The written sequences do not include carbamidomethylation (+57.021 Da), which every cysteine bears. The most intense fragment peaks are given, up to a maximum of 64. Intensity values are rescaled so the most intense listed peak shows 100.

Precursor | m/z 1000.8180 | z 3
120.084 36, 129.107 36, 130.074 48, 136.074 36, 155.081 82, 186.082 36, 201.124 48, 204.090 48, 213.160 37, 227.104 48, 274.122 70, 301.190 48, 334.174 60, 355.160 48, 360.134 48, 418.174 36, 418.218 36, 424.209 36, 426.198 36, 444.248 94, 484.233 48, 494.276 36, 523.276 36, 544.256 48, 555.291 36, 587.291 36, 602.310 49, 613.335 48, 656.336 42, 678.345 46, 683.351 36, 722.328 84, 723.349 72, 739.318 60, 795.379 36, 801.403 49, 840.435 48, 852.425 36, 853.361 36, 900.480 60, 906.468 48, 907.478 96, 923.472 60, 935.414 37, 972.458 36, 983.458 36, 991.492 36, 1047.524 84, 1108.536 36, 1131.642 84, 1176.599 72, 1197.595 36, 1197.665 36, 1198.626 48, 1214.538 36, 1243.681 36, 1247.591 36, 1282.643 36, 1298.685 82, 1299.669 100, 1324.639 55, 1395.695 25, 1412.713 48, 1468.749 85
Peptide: SLEPLPASGPDFGGLGEEAEFVEVEPEAK (good)
Elemental formula: C134H202N30O48
Error: +1.1 ppm
Matched intensity: 16%
Backbone bonds with an ion: 7 of 28
Measured neutral mass: 2999.432 Da
Residues the ladder does not order: S1-L2, E3-E18, E23-E25, P26-K29
Fragment ions:
444.25 → y4
801.40 → y7
900.48 → y8
1047.52 → y9
1176.60 → y10
1247.59 → y11
201.12 → b2
555.29 → y5-H2O
120.08 → immonium F

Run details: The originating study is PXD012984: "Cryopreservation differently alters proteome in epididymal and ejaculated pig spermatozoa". The sample derives from Sus scrofa domesticus. The study compares the proteome of fresh and frozen-thawed boar spermatozoa taken from the cauda epididymis and from the ejaculate of the same boars, which differ in how well they survive freezing. Four sperm sources (fresh and frozen-thawed, epididymal and ejaculated) were quantified by SWATH with three technical replicates each. Experimental condition: material: spermatozoa. Peptides were produced with trypsin as the protease. Run on TripleTOF 5600.